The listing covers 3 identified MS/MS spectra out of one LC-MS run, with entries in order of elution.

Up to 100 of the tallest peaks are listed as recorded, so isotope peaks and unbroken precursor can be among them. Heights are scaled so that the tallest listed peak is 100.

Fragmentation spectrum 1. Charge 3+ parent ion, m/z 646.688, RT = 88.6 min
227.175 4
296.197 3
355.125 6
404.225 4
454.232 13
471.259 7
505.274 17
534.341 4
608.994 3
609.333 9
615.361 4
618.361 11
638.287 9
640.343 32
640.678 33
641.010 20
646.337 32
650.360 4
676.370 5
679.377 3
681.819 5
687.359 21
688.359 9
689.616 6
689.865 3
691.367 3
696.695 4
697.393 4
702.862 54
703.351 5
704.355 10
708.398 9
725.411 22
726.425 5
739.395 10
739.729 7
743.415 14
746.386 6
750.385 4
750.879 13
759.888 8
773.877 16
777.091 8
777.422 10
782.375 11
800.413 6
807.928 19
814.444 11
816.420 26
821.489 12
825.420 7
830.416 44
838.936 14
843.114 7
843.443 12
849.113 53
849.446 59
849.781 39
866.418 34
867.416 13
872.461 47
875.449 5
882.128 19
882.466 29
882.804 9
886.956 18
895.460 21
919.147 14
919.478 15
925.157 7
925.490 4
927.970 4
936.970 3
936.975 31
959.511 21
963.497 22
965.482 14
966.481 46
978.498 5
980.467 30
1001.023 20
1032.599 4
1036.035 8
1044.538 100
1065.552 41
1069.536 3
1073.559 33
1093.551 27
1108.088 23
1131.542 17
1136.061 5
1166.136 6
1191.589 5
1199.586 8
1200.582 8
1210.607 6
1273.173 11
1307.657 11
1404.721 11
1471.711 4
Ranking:
#1 LHGLLPPHNSFPWIGPR (firm)
Backbone bonds with an ion: 7 of 16; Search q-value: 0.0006; Neutral mass: 1937.042 Da; Order not shown by the fragments: H2-L5, S10-F11, P12-R17
Peak assignments:
- 471.259: y8-H2O++
- 534.341: b5
- 608.994: y16+++
- 702.862: y12++
- 725.411: y6
- 959.511: y8
- 1073.559: y9
- 1210.607: y10
- 1307.657: y11
- 1404.721: y12

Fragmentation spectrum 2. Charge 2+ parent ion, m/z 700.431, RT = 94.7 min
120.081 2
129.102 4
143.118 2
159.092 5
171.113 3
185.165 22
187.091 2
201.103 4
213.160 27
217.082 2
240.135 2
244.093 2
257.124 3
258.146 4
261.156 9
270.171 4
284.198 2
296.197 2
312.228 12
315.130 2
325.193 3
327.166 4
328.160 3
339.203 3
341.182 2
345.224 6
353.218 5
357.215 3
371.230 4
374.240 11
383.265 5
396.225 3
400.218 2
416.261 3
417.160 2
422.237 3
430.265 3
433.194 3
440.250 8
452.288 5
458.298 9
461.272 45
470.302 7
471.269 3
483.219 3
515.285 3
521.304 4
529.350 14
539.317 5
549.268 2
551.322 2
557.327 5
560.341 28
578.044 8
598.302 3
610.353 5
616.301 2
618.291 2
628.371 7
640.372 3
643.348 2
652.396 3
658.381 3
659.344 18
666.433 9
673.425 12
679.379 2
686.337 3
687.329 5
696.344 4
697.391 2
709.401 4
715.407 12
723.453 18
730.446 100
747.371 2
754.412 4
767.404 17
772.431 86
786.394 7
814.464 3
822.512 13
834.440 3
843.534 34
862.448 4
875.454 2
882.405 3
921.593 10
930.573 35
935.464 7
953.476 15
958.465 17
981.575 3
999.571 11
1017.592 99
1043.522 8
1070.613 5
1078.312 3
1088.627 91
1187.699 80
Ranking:
#1 LVVASSLGLVSLGGK (firm)
Backbone bonds with an ion: 11 of 14; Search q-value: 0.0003; Neutral mass: 1398.847 Da; Order not shown by the fragments: L1-V2, G13-K15
Peak assignments:
- 129.102: y1-H2O
- 143.118: internal VA-CO
- 171.113: internal VA
- 185.165: a2
- 213.160: b2
- 240.135: internal VAS-H2O
- 258.146: internal VAS
- 261.156: y3
- 284.198: internal LGL
- 312.228: b3
- 357.215: y4-NH3
- 371.230: internal SLGL
- 374.240: y4
- 383.265: b4
- 452.288: b5-H2O
- 461.272: y5
- 470.302: b5
- 539.317: b6-H2O
- 557.327: b6
- 560.341: y6
- 673.425: y7
- 730.446: y8
- 822.512: b9-H2O
- 843.534: y9
- 1017.592: y11
- 1070.613: y12-H2O
- 1088.627: y12
- 1187.699: y13

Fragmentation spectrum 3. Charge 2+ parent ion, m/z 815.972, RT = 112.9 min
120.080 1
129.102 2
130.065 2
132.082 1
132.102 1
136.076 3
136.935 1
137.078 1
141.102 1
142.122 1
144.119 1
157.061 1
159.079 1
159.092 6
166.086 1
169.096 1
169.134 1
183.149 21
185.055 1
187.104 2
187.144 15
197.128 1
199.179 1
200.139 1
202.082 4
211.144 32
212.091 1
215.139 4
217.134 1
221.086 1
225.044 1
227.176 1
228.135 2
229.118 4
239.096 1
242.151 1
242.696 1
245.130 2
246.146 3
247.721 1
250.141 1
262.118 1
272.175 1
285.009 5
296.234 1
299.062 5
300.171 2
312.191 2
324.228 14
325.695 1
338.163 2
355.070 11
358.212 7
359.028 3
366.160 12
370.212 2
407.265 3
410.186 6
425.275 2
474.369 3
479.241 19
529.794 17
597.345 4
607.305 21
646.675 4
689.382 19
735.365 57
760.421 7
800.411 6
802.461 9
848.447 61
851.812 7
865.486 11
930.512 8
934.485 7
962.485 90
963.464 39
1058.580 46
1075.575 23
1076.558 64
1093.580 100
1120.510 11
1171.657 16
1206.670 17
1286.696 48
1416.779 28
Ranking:
#1 TIPIIPMHIQQLNL (good)
Backbone bonds with an ion: 7 of 13; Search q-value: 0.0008; Neutral mass: 1629.929 Da; Order not shown by the fragments: T1-I2, P6-M7, H8-L12
Peak assignments:
- 132.102: y1
- 187.144: a2
- 197.128: b2-H2O
- 215.139: b2
- 228.135: y2-H2O
- 229.118: y2-NH3
- 246.146: y2
- 312.191: b3
- 324.228: internal IPI
- 366.160: internal PMH
- 407.265: b4-H2O
- 425.275: b4
- 479.241: internal IPMH
- 607.305: internal PMHIQ
- 689.382: internal PIIPMH
- 735.365: internal PMHIQQ
- 865.486: y7
- 1076.558: y9-NH3
- 1093.580: y9
- 1206.670: y10

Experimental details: Material from Mus musculus was analysed. This study follows the proteome of the mouse mandible (dentary) through post-mortem time to see which cellular pathways persist or change after death. Dentaries from adult male mice kept at 21 °C after death were collected at 1, 3, 6, 24, 96, 168 and 720 h post-mortem, with three or four dentaries per time point, and compared by label-free spectral counting. Dentaries cleaned, crushed, HCl-demineralised; pellet resuspended in ammonium bicarbonate/DTT/urea, trypsin digested; nano-LC C18 120 min gradient on Q Exactive, DDA top-10, label-free spectral counting. Conditions of this sample: strain: CBB6F1; material: mandible (dentary); genotype: wild type; treatment: post-mortem at 21 °C; time: 24 h post-mortem. The proteins were cleaved with trypsin. Source instrument: Q Exactive.